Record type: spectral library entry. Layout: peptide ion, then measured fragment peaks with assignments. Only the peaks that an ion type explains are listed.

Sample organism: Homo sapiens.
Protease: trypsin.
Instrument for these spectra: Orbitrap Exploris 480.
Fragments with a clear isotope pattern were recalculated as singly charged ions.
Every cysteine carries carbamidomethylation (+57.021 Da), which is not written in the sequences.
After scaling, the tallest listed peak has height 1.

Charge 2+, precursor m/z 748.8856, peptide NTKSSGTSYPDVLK
129.1025	0.12 "y1-H2O"
130.0864	0.07 "y1-NH3"
136.0760	0.07 "immonium Y"
147.1128	0.20 "y1"
214.0823	0.15 "int(SSG-H2O)"
232.0930	0.04 "int(SSG)"
260.1973	0.27 "y2"
312.1557	0.31 "int(PDV)"
333.1409	0.12 "int(SSGT)"
359.2661	0.20 "y3"
376.1508	0.07 "int(YPD)"
425.2403	0.13 "int(PDVL)"
474.2917	0.07 "y4"
475.2186	0.09 "int(YPDV)"
571.3454	1.00 "y5"
734.4089	0.13 "y6"
821.4405	0.22 "y7"
922.4888	0.05 "y8"
961.4984	0.12 "y9-H2O"
979.5110	0.20 "y9"
1153.5739	0.17 "y11"
ID confidence: very high, 99%

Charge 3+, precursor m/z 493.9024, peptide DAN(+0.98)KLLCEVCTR
133.0430	0.18 "immonium C(cam)"
158.0926	0.04 "y1-NH3"
159.0764	1.00 "a2"
175.1189	0.16 "y1"
187.0712	0.19 "b2"
199.1813	0.04 "int(LL-CO)"
227.1753	0.03 "int(LL)"
244.1292	0.17 "int(N(+0.98)K)"
259.1402	0.03 "y2-NH3"
262.0858	0.03 "int(CT)"
276.1670	0.09 "y2"
290.0815	0.06 "int(CE)"
357.2130	0.09 "int(N(+0.98)KL)"
412.6732	0.05 "y6^2"
419.1721	0.06 "y3-NH3"
436.1974	0.64 "y3"
470.2979	0.05 "int(N(+0.98)KLL)"
525.2679	0.03 "b5-H2O"
535.2657	0.38 "y4"
543.2786	0.04 "b5"
646.2953	0.06 "y5-H2O"
656.3654	0.03 "b6"
664.3083	0.35 "y5"
806.3328	0.03 "y6-H2O"
807.3181	0.03 "y6-NH3"
824.3375	0.64 "y6"
937.4224	0.59 "y7"
1050.5052	0.48 "y8"
1178.6042	0.10 "y9"
1275.6182	0.09 "y10-H2O"
1293.6294	0.23 "y10"
ID confidence: very high, 98%